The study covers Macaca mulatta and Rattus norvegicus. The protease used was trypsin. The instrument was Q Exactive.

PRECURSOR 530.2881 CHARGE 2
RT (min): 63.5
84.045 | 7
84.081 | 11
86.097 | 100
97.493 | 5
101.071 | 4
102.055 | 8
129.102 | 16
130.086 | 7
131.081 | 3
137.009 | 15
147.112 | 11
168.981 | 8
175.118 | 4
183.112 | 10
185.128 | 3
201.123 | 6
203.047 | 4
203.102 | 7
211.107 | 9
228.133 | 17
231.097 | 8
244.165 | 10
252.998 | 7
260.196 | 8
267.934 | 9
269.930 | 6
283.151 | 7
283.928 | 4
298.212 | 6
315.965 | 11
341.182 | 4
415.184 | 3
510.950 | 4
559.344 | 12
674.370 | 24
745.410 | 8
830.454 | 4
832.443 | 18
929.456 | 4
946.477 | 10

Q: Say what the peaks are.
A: y1 = 147.112, y2 = 260.196, y7 = 832.443, y8 = 946.477, b2 = 228.133, y1-18 = 129.102, y1-17 = 130.086, y8-17 = 929.456, b2-17 = 211.107, internal LS-18 = 183.112, internal LS = 201.123, immonium E-18 = 84.045, immonium K-17 = 84.081, immonium L/I = 86.097, immonium Q = 101.071, immonium E = 102.055

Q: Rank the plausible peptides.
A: LNLSQDEIK (prob. 99%)

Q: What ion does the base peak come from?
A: m/z 86.097: immonium L/I, the immonium ion of leucine or isoleucine.

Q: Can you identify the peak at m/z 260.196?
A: The peak at m/z 260.196 belongs to y2, i.e. the last 2 residues (IK), charge 1+.